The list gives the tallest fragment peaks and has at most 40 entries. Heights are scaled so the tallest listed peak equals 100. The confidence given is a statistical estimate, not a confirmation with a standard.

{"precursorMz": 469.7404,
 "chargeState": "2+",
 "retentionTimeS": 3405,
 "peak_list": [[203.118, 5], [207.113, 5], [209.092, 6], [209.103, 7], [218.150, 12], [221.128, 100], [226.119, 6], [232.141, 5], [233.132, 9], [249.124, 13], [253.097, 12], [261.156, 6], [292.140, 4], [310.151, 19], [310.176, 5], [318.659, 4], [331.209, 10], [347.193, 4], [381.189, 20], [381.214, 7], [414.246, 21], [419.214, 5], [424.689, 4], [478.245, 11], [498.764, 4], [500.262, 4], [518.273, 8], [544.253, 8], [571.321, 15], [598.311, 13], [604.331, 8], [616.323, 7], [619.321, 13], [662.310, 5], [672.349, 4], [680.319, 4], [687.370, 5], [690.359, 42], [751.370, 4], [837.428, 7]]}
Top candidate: TFATHAYK (0.99)
Elemental formula: C44H63N11O12
Precursor error: +0.5 ppm
Explained intensity: 58%
Bonds covered: 6 of 7
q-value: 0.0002
Protein match: Acetolactate synthase (ilvB, Q8KER5)
Order not fixed by the main ion series: Y7-K8
Labelled peaks:
ion	m/z
a2+	221.128
y6+	690.359
int ATHA	381.189
int ATH	310.151
y5+	619.321
b2+	249.124
y4+	518.273
y3+	381.214
int HA	209.103
y7+	837.428
y7++	419.214
y2+	310.176
int ATH-H2O	292.140
y4-H2O+	500.262
y6-H2O+	672.349

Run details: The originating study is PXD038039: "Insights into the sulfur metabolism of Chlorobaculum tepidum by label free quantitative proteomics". The specimen is from Chlorobaculum tepidum TLS. Sample details: material: whole cell lysate; time: 40 hours post incubation. The protein sample was treated with trypsin for digestion. Fragmented by HCD.